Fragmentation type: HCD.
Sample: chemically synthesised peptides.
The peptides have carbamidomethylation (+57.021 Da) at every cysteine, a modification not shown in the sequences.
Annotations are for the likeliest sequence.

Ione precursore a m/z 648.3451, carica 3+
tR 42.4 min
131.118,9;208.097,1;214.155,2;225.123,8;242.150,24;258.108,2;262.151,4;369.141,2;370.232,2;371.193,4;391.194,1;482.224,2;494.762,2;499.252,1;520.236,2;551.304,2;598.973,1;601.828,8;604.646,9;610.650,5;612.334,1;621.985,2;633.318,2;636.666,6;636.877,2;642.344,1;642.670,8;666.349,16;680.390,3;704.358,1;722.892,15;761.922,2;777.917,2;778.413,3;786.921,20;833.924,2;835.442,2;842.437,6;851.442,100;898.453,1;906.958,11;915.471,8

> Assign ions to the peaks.
262.151	y_2 +SR
391.194	y_3 +E
520.236	y_4 +E
633.318	y_5 +L
704.358	y_6 +A
494.762	y_8++ +RQ
551.304	y_9++ +L
601.828	y_10++ +T
666.349	y_11++ +E
722.892	y_12++ +L
786.921	y_13++ +Q
851.442	y_14++ +E
915.471	y_15++ +Q
610.650	y_15+++
242.150	b_2 +LQ
371.193	b_3 +E
499.252	b_4 +Q
612.334	b_5 +L
777.917	y_13-H2O++
778.413	y_13-NH3++
906.958	y_15-NH3++
225.123	b_2-NH3
482.224	b_4-NH3
214.155	a_2
642.344	prec-H2O+++
642.670	prec-NH3+++
258.108	int. QE

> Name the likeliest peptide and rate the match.
LQEQLETLRQALEESR [99%]